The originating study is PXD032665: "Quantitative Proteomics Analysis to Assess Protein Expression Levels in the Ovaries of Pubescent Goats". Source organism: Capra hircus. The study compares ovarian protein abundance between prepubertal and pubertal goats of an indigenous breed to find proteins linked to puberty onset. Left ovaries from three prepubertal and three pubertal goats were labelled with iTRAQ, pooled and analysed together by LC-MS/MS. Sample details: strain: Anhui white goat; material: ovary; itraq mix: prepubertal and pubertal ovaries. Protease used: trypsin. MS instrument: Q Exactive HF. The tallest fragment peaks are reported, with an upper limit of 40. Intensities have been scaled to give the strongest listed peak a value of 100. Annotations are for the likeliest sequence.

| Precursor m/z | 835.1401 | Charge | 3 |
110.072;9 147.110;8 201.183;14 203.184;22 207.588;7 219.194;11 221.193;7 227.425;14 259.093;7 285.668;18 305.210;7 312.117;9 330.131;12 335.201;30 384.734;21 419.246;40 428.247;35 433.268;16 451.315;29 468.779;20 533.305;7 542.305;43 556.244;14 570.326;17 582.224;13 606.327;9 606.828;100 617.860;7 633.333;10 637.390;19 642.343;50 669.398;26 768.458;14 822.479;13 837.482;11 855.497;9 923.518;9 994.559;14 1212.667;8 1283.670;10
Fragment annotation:
451.315	y1
637.390	y2
822.479	y4
923.518	y5
994.559	y6
433.268	b1
570.326	b2
285.668	b2++
669.398	b3
335.201	b3++
768.458	b4
384.734	b4++
855.497	b5
428.247	b5++
542.305	b7++
1212.667	b8
606.828	b8++
1283.670	b9
642.343	b9++
837.482	b5-H2O
419.246	b5-H2O++
468.779	b6-H2O++
533.305	b7-H2O++
633.333	b9-H2O++
259.093	internal-EE
110.072	H immonium
305.210	whole tag
Candidates, best first:
* [iTRAQ8plex]-QHVVSVEEALLATGQWK[iTRAQ8plex]: very strong, 99%
Mods: an iTRAQ 8-plex tag on the N-terminus and an iTRAQ 8-plex tag on K17 | Molecular formula: C99[13C]14H183N29[15N]2O32 | Calculated mass: 2502.4056 Da | Backbone bonds with an ion: 13 of 16 | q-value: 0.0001 | Taxon: Capra hircus